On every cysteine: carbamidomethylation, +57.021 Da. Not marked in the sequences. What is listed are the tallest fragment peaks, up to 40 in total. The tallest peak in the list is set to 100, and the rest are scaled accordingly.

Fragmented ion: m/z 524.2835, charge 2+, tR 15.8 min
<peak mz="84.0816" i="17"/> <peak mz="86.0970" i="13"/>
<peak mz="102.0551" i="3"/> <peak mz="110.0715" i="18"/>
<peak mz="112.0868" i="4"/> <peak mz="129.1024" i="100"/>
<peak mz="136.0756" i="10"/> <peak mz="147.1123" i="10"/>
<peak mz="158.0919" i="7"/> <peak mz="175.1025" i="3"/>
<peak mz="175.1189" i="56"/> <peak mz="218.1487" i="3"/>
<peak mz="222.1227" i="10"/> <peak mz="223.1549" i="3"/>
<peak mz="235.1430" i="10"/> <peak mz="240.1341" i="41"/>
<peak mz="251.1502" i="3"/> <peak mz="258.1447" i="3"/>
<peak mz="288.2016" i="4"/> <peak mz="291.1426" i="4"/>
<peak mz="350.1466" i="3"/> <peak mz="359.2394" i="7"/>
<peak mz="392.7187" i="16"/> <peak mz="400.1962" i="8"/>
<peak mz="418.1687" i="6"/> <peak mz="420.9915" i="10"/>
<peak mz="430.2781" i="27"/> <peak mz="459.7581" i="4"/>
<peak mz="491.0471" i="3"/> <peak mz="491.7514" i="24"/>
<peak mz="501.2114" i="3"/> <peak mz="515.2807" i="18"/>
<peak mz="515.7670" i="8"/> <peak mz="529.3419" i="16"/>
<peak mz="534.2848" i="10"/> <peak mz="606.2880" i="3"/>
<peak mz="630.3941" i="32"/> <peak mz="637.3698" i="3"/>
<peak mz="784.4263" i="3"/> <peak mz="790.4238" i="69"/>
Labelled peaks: 790.4238 = y7 | 175.1189 = y1 | 240.1341 = b2-H2O | 630.3941 = y6 | 430.2781 = y4 | 515.2807 = p-H2O++ | 84.0816 = K-NH3 immonium | 529.3419 = y5 | 86.0970 = L/I immonium | 515.7670 = p-NH3++ | 359.2394 = y3 | 158.0919 = y1-NH3 | 418.1687 = b3 | 112.0868 = R-NH3 immonium | 459.7581 = y8++ | 288.2016 = y2 | 102.0551 = a1 | 501.2114 = b4-H2O | 258.1447 = b2
Likeliest peptide: EKCTVAALR
Reliability: near certain
PTMs: only the fixed ones
Chemical formula: C43H78N14O14S
Theoretical neutral mass: 1046.5543 Da
Mass error: -1.7 ppm
Organism: Frankia alni
Measured neutral mass: 1046.552 Da

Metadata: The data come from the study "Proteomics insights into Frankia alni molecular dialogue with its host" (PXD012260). Sample: Frankia alni ACN14a. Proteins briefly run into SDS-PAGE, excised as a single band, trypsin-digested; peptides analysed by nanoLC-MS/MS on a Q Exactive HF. Experimental condition: strain: ACN14a. For digestion, trypsin was used.